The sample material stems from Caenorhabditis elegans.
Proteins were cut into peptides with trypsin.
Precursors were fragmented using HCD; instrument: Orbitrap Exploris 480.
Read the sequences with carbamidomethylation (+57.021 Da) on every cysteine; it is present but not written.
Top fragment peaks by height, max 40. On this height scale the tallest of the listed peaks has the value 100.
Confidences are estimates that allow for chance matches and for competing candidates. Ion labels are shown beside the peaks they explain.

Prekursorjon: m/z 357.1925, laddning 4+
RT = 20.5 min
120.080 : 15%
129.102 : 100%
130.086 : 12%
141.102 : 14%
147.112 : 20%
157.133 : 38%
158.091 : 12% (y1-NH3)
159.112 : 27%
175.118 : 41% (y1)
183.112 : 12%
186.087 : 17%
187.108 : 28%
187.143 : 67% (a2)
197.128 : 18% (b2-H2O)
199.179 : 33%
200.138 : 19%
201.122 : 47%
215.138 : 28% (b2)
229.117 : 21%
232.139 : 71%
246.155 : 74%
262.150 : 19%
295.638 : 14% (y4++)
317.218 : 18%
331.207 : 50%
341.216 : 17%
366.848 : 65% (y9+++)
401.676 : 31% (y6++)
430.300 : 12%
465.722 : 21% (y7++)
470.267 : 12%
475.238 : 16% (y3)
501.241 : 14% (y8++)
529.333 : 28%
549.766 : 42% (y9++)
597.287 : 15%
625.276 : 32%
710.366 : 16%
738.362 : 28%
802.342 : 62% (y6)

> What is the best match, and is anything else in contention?
TLIPAKPDDHYR, 99%

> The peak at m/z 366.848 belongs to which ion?
At m/z 366.848 the ion is y9+++, which denotes the last 9 residues (PAKPDDHYR), charge 3+.

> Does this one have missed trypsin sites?
No, none.

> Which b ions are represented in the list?
b2.

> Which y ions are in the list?
y1, y3, y4, y6, y7, y8 and y9.